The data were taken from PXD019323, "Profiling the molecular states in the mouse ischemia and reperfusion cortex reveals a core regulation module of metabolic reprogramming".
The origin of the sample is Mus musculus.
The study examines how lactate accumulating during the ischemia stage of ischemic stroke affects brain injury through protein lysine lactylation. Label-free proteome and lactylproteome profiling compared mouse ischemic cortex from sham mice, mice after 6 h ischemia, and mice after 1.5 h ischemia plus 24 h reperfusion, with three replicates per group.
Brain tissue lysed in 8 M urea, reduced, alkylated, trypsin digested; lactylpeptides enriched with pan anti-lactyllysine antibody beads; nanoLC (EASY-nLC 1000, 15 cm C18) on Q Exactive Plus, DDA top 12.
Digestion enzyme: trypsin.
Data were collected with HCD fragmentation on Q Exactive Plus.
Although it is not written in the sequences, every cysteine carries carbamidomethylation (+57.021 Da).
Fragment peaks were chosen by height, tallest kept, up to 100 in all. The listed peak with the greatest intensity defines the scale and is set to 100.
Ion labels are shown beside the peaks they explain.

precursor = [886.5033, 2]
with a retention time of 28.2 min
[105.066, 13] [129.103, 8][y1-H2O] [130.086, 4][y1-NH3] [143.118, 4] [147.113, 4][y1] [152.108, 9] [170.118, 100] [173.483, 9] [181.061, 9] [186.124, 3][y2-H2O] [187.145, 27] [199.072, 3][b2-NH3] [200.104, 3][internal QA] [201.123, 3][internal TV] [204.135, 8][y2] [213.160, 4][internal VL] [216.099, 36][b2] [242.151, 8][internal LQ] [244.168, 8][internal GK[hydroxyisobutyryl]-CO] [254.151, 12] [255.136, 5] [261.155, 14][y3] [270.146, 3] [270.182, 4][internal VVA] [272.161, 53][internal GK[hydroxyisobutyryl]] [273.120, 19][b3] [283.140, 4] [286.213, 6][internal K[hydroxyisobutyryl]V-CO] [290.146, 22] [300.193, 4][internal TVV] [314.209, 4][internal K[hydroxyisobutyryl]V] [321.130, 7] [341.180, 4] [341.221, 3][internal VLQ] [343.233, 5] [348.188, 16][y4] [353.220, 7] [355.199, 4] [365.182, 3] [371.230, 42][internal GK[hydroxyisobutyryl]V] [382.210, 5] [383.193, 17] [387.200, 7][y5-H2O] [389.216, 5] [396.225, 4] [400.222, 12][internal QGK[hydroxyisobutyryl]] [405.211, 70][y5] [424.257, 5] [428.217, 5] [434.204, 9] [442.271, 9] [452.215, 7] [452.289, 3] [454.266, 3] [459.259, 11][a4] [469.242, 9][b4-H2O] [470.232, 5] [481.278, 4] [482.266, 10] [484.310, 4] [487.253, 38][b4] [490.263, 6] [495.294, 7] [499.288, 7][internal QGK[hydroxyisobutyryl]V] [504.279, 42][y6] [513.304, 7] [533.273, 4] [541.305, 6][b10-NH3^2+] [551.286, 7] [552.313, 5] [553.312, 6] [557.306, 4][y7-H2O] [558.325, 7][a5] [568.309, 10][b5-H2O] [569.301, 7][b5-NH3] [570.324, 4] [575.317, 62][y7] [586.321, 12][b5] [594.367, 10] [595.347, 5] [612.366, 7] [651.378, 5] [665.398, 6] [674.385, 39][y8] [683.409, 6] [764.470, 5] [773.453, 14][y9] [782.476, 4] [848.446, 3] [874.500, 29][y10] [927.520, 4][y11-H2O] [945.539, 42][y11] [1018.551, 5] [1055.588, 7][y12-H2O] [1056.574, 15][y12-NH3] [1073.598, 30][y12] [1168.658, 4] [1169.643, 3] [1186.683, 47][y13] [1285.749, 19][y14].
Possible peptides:
1. SQGK[hydroxyisobutyryl]VLQATVVAVGSGGK | 90%
Modified residues: hydroxyisobutyrylation on K4; Elemental formula: C76H134N22O26; Monoisotopic mass: 1770.9840 Da; Intensity explained: 64%; Bonds covered: 16 of 17; Precursor neutral mass: 1770.992 Da; Residues whose order the peaks leave open: S1-Q2